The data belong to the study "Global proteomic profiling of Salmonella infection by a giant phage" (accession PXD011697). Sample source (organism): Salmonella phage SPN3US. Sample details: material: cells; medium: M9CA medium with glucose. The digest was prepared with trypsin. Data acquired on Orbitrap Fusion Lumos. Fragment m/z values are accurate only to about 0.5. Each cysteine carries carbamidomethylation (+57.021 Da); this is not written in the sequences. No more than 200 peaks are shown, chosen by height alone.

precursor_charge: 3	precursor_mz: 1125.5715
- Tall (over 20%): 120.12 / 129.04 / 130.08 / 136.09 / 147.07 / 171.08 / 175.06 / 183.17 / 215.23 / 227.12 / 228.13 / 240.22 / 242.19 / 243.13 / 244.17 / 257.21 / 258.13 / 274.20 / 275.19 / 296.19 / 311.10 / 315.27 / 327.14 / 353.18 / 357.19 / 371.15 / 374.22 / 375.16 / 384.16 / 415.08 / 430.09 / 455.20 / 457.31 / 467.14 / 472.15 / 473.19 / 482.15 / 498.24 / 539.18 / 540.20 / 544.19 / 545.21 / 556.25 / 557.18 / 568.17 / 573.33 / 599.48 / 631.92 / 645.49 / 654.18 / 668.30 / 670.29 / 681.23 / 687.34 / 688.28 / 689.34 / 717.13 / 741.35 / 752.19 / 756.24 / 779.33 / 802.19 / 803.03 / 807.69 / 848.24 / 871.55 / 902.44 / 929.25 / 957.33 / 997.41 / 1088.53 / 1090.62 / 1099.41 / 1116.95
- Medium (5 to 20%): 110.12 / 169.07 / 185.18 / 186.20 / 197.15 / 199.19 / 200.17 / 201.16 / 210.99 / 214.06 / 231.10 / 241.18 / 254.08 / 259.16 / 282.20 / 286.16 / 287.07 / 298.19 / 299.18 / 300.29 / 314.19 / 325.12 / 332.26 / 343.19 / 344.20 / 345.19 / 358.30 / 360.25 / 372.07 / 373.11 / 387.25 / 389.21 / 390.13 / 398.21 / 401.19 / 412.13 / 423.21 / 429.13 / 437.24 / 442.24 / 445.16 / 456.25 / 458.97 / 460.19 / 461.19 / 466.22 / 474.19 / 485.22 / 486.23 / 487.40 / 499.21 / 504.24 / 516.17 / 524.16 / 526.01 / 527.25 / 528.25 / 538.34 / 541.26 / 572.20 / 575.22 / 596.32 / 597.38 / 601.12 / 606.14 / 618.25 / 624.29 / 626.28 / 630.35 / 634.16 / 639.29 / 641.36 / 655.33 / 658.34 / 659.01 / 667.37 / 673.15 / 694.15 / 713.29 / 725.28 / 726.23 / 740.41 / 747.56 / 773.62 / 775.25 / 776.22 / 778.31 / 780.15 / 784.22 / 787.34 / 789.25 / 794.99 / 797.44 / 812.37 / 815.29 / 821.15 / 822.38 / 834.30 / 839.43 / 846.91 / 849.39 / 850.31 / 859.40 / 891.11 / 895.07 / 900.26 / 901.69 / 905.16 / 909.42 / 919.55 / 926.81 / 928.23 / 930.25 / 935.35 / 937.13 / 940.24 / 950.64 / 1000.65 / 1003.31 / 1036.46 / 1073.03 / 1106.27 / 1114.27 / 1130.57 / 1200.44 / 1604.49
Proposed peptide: LKETTN[Deamidated]NGQEDYYTITELFNKDVLAVVQK
Confidence: low
Other possibilities: LKETTNN[Deamidated]GQEDYYTITELFNKDVLAVVQK (low)
Protein's organism: Salmonella phage; Measured neutral mass: 3373.693 Da
Fragment ions, assuming the first:
  120.12 imm F
  129.04 y1-18
  136.09 imm Y
  147.07 y1
  242.19 b2
  257.21 y2-18
  258.13 y2-17
  275.19 y2
  343.19 a3
  353.18 b3-18
  357.19 y3-17
  371.15 b3
  374.22 y3
  455.20 b4-17 or y4-18
  473.19 y4
  544.19 y5
  556.25 b5-17
  573.33 b5
  670.29 b6-18
  859.40 b8
  871.55 y8
  937.13 b16^2